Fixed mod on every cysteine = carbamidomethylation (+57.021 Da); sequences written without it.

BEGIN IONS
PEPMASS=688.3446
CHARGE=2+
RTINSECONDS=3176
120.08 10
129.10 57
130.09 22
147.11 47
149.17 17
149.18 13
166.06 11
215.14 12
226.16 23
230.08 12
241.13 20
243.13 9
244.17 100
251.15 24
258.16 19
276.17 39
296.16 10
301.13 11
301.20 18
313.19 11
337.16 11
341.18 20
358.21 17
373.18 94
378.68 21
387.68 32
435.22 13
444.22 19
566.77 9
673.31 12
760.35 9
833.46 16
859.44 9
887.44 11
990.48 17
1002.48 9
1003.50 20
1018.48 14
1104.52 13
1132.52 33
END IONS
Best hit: TRN(deam)YHTLMNPK (secure, 99%)
Modifications: deamidation on N3
Elemental formula: C59H94N18O18S
Monoisotopic mass: 1374.6714 Da
Precursor error: +2.3 ppm
Explained intensity: 76%
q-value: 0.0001
Source protein: Major outer membrane protein (HMPREF0397_1003, D5RCR8)
Residues: 112-122
Measured neutral mass: 1374.675 Da
What each peak is:
y1 +K 147.11
y2 +P 244.17
y3 +N 358.21
y8 1003.50
b2 +TR 258.16
b3 +N(deam) 373.18
b5 +YH 673.31
b5^2 337.16
b6^2 +T 387.68
b7 +L 887.44
b7^2 444.22
b8 +M 1018.48
b9 +N 1132.52
b9^2 566.77
y1-H2O 129.10
y1-NH3 130.09
y2-H2O 226.16
y3-NH3 341.18
b2-NH3 241.13
b6-H2O^2 378.68
b7-H2O^2 435.22
a7 859.44
a8 990.48
a9 1104.52
int. TL 215.14
int. YH 301.13

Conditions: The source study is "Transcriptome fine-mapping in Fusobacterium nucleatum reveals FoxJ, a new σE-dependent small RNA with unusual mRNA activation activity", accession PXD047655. Sample species: Fusobacterium nucleatum subsp. nucleatum ATCC 23726. Conditions of this sample: strain: ATCC 23726; material: cells; genome: NZ_CP028109.1. Proteins were digested with trypsin. Acquisition: HCD on Orbitrap Fusion.